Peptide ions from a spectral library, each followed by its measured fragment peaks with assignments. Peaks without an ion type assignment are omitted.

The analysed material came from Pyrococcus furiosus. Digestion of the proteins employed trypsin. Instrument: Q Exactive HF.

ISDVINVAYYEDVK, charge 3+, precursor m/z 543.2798
129.102 17 y1-H2O
130.087 11 y1-NH3
136.075 100 immonium Y
147.113 23 y1
201.124 4 b2
246.181 36 y2
298.140 11 b3-H2O
302.135 18 int. SDV
316.151 24 b3
328.188 5 int. DVI
361.208 16 y3
387.224 18 a4
408.140 25 int. YED
415.217 36 b4
472.238 4 y4-H2O
490.251 11 y4
528.301 9 b5
571.206 10 int. YYED
642.348 10 b6
653.313 21 y5
816.377 30 y6
887.416 19 y7
Est. probability: 99%

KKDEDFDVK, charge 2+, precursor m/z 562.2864
129.102 100 y1-H2O
130.086 31 y1-NH3
147.113 59 y1
246.181 68 y2
507.170 4 int. DEDF
508.271 8 y4
752.342 7 y6
867.370 28 y7
878.383 27 b7
995.472 19 y8
Est. probability: 99%

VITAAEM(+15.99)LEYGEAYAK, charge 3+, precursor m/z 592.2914
129.103 29 y1-H2O
130.087 21 y1-NH3
136.076 64 immonium Y
145.097 16 int. TA-CO
147.113 27 y1
173.092 31 int. TA
185.165 100 a2
187.071 11 int. GE
201.088 12 int. AE
213.160 54 b2
218.150 27 y2
243.136 5 int. LE
244.128 5 int. TAA
258.109 24 int. GEA
277.084 12 int. EM(+15.99)
296.195 6 b3-H2O
330.113 7 int. AEM(+15.99)-H2O
348.123 12 int. AEM(+15.99)
350.138 7 int. EYG
381.214 17 y3
390.167 7 int. EM(+15.99)L
421.170 6 int. YGEA
452.252 26 y4
638.313 39 y6
732.366 8 b7
801.376 41 y7
930.414 14 y8
Est. probability: 99%

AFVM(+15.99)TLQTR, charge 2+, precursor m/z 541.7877
120.081 82 immonium F
175.119 16 y1
191.118 100 a2
219.117 91 b2
259.144 7 y2-NH3
276.162 8 y2
404.223 12 y3
517.313 14 y4
618.360 80 y5
701.393 68 y6-CH4SO
765.396 37 y6
800.463 35 y7-CH4SO
Est. probability: 99%